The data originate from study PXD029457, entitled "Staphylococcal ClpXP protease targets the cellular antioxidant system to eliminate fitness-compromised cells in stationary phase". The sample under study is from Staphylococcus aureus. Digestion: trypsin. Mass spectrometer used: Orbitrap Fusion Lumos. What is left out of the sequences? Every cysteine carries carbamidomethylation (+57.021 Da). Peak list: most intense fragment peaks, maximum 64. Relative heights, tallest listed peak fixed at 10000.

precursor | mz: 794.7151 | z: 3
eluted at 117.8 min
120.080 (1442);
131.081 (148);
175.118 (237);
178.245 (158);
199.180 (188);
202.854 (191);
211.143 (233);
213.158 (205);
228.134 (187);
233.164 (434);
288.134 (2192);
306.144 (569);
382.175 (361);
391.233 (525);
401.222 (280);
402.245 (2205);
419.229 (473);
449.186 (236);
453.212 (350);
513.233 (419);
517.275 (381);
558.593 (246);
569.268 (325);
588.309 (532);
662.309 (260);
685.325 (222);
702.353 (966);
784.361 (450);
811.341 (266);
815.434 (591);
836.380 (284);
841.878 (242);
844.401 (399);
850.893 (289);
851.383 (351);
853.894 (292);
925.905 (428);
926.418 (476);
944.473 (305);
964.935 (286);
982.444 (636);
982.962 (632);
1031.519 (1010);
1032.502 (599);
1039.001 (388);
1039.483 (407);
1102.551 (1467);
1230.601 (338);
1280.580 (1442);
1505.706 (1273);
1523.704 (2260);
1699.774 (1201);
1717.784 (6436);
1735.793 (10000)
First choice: GTFIIDPDGVVQASEINADGIGR, carrying a calcium ion in place of two protons (+37.947 Da) at an undetermined site
Posterior probability: 0.90
Other candidates: none in contention
Observed mass: 2381.123 Da
Fragment assignments:
F immonium	120.080
a2	131.081
y1	175.118
int VQ	228.134
b3-H2O	288.134
b3	306.144
a4	391.233
b4-H2O	401.222
y4	402.245
b4	419.229
y5	517.275
y6	588.309
y7-NH3	685.325
y7	702.353
y8	815.434
y18++	925.905
y9	944.473
y19++	982.444
y10	1031.519
y20++	1039.001
y11	1102.551
y12	1230.601
b12	1280.580
y17-H2O	1717.784
y17	1735.793